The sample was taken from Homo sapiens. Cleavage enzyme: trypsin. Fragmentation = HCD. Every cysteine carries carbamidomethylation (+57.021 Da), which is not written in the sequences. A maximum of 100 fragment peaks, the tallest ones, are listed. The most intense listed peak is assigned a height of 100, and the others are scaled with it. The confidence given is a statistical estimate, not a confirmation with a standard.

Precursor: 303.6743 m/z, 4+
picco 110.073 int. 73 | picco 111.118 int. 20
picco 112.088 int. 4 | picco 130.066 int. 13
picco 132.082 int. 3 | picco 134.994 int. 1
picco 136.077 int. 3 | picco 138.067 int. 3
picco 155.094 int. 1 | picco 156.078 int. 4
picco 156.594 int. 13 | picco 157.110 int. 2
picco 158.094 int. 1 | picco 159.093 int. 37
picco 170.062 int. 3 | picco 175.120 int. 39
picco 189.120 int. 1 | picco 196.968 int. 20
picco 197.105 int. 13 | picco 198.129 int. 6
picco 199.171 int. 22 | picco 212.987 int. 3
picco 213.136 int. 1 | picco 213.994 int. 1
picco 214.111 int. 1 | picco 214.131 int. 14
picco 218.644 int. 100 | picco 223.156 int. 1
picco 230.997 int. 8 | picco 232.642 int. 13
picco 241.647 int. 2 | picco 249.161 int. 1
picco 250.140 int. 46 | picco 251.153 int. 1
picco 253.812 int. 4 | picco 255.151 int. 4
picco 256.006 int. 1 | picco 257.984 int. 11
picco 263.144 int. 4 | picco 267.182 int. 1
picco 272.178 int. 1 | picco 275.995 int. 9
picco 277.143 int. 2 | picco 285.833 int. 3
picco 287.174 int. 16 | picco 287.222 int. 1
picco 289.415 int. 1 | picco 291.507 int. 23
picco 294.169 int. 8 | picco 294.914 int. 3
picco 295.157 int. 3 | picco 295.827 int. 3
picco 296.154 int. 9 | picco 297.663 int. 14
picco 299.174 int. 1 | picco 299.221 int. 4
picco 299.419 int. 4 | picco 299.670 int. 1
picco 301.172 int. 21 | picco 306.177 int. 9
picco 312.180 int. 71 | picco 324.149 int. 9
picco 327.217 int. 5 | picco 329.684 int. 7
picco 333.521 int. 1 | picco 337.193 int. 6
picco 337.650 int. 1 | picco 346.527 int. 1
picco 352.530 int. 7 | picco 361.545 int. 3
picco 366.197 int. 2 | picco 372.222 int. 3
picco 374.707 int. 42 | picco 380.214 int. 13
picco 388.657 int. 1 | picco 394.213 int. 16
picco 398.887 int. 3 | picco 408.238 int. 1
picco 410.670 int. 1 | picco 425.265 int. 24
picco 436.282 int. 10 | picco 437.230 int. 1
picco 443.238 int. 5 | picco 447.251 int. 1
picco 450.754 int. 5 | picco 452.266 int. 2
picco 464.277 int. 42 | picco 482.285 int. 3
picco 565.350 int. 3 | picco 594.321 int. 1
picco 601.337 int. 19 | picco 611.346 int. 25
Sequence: GRLHHWLHR
Conf.: 99%
Modified residues: none; Formula: C55H82N22O10; Calculated monoisotopic mass: 1210.6584 Da; Error: +8.0 ppm; Backbone bonds with an ion: 7 of 8; Precursor neutral mass: 1210.668 Da; Stretches of unproven order: G1-R2
Interpreted peaks:
- 175.120: y1
- 312.180: y2
- 156.594: y2^2
- 425.265: y3
- 213.136: y3^2
- 611.346: y4
- 306.177: y4^2
- 374.707: y5^2
- 250.140: y5^3
- 443.238: y6^2
- 295.827: y6^3
- 333.521: y7^3
- 214.131: b2
- 327.217: b3
- 464.277: b4
- 232.642: b4^2
- 601.337: b5
- 301.172: b5^2
- 394.213: b6^2
- 263.144: b6^3
- 450.754: b7^2
- 346.527: b8^3
- 157.110: y1-H2O
- 158.094: y1-NH3
- 294.169: y2-H2O
- 295.157: y2-NH3
- 408.238: y3-NH3
- 594.321: y4-NH3
- 297.663: y4-NH3^2
- 366.197: y5-NH3^2
- 197.105: b2-NH3
- 447.251: b4-NH3
- 299.221: a3
- 436.282: a4
- 299.174: precursor-H2O^4
- 299.419: precursor-NH3^4
- 223.156: internal LH-CO
- 251.153: internal LH
- 296.154: internal HW-CO
- 324.149: internal HW
- 437.230: internal HWL
- 110.073: immonium H
- 112.088: immonium R-NH3
- 159.093: immonium W
- 299.670: precursor-NH3^4 M+1